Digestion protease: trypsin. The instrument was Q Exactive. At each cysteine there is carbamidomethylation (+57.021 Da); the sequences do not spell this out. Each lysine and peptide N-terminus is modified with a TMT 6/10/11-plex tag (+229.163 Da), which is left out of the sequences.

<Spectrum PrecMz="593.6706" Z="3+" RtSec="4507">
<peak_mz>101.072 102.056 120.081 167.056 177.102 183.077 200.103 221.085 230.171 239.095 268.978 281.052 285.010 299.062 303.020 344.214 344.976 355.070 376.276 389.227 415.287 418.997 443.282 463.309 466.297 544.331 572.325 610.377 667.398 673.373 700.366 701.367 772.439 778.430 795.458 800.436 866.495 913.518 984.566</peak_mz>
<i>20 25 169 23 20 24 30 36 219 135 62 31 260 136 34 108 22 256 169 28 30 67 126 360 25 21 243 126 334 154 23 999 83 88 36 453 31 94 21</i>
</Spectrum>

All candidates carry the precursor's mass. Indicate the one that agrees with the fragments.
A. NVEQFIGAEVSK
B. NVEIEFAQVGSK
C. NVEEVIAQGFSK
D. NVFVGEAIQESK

(C)

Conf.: 0.99
Ion assignments: 101.072 (imm. Q) | 102.056 (imm. E) | 120.081 (imm. F) | 200.103 (internal AQ) | 230.171 (intact tag) | 344.214 (b1) | 376.276 (y1) | 389.227 (y5-H2O^2) | 415.287 (a2) | 443.282 (b2) | 463.309 (y2) | 544.331 (a3) | 572.325 (b3) | 610.377 (y3) | 667.398 (y4) | 673.373 (a4) | 701.367 (b4) | 772.439 (a5) | 778.430 (y5-NH3) | 795.458 (y5) | 800.436 (b5) | 866.495 (y6) | 913.518 (b6) | 984.566 (b7)